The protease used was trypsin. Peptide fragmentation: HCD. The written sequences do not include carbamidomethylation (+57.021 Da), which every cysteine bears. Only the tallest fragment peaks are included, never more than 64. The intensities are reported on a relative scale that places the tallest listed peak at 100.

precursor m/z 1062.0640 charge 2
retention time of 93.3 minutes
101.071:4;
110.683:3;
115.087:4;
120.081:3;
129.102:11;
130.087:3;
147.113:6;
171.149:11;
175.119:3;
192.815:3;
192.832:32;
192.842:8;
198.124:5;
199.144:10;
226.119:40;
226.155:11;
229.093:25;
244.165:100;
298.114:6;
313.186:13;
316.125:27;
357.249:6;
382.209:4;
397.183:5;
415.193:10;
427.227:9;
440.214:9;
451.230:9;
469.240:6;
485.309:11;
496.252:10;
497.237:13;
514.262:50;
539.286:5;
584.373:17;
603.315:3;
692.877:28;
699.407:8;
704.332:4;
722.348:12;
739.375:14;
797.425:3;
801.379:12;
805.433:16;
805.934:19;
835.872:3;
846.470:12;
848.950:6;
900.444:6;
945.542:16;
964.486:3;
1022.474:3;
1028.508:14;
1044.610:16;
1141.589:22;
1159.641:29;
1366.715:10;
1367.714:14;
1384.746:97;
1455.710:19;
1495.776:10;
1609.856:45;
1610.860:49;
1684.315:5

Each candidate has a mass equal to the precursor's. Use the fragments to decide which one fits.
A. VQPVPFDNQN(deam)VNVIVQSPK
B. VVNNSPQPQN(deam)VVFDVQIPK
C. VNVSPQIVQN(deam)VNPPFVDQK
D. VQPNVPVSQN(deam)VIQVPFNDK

B - VVNNSPQPQN(deam)VVFDVQIPK.

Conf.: 0.99
Explained peaks: y1 +K = 147.113; y2 +P = 244.165; y3 +I = 357.249; y4 +Q = 485.309; y5 +V = 584.373; y6 +D = 699.407; y7 +F = 846.470; y8 +V = 945.542; y9 +V = 1044.610; y10 +N(deam) = 1159.641; y12 +PQ = 1384.746; y12^2 = 692.877; y14 +PQ = 1609.856; y14^2 = 805.433; y15^2 +S = 848.950; b2 +VV = 199.144; b3 +N = 313.186; b4 +N = 427.227; b5 +S = 514.262; b7 +PQ = 739.375; b9 +PQ = 964.486; y1-H2O = 129.102; y1-NH3 = 130.087; y2-H2O = 226.155; y12-NH3 = 1367.714; y13-NH3 = 1495.776; b5-H2O = 496.252; b5-NH3 = 497.237; b7-NH3 = 722.348; a2 = 171.149; int(PQ-CO) = 198.124; int(PQ) = 226.119; int(NN) = 229.093; int(NNS-H2O) = 298.114; int(NNS) = 316.125; int(VNNS) = 415.193; int(PQN(deam)V) = 440.214; int(PQPQ) = 451.230; int(PQN(deam)VV) = 539.286; Imm-Q = 101.071; Imm-F = 120.081; y14^2 M+1 = 805.934; y14 M+1 = 1610.860